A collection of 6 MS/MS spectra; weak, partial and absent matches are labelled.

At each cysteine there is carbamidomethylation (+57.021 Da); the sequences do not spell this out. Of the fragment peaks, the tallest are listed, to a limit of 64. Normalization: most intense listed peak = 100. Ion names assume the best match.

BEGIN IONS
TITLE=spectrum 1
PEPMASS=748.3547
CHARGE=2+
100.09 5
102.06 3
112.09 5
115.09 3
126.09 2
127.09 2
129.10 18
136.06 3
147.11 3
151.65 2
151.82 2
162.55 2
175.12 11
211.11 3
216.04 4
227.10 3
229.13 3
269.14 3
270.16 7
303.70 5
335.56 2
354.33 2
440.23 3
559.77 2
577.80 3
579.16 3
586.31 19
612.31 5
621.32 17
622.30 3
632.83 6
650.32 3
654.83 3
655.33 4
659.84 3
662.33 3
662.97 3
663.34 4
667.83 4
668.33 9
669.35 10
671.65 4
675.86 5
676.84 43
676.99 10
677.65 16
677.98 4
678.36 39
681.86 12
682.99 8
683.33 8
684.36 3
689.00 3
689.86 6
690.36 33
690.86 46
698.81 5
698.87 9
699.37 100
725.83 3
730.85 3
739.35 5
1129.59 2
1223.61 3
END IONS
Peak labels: no assignments
Peptide: unassigned
Precursor neutral mass: 1494.695 Da

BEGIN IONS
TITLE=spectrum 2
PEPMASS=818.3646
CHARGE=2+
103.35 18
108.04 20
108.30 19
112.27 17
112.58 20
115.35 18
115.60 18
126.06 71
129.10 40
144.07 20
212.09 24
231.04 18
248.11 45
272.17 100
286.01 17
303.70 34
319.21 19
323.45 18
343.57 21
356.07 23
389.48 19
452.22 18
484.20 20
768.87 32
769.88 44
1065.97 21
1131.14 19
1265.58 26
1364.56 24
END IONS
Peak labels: no assignments
Peptide: unidentified
Precursor neutral mass: 1634.715 Da

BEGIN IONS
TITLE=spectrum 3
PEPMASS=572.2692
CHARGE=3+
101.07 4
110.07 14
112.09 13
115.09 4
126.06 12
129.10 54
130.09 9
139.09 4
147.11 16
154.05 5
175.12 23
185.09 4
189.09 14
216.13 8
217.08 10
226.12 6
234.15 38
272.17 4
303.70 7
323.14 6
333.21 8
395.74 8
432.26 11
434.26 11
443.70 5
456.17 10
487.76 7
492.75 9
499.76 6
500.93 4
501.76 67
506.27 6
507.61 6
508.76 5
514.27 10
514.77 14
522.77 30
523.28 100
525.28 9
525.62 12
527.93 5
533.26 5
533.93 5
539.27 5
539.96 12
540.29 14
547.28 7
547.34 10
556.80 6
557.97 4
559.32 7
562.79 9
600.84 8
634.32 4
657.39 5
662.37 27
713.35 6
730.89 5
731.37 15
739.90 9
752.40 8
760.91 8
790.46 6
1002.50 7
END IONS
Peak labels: no assignments
Peptide: not identified
Precursor neutral mass: 1713.786 Da

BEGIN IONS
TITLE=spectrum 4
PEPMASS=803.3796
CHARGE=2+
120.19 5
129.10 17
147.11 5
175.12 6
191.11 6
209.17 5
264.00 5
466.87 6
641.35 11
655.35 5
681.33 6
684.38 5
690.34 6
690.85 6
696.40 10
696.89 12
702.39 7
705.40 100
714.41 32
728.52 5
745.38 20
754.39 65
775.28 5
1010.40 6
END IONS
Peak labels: no assignments
Peptide: no peptide assigned
Precursor neutral mass: 1604.745 Da

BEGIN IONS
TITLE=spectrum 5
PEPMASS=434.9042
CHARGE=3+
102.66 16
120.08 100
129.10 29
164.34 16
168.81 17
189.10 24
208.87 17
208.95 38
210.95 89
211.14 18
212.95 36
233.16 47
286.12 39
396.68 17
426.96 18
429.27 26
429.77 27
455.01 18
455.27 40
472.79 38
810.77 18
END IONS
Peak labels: no assignments
Peptide: unassigned
Precursor neutral mass: 1301.691 Da

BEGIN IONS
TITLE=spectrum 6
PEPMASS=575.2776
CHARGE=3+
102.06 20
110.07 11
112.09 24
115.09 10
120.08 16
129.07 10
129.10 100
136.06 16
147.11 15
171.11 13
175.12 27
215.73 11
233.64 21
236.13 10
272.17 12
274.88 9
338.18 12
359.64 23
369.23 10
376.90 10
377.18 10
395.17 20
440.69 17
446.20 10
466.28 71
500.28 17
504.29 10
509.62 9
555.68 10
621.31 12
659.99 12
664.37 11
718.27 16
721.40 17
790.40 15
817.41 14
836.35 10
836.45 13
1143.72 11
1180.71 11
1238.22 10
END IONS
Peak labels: no assignments
Peptide: unknown
Precursor neutral mass: 1722.811 Da

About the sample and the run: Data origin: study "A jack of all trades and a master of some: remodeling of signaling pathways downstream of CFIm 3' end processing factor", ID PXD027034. Sampled organism(s): Homo sapiens. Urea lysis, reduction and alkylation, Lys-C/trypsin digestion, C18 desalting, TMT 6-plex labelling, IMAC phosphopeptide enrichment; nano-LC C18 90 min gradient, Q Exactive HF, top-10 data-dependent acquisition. MS instrument: Q Exactive HF.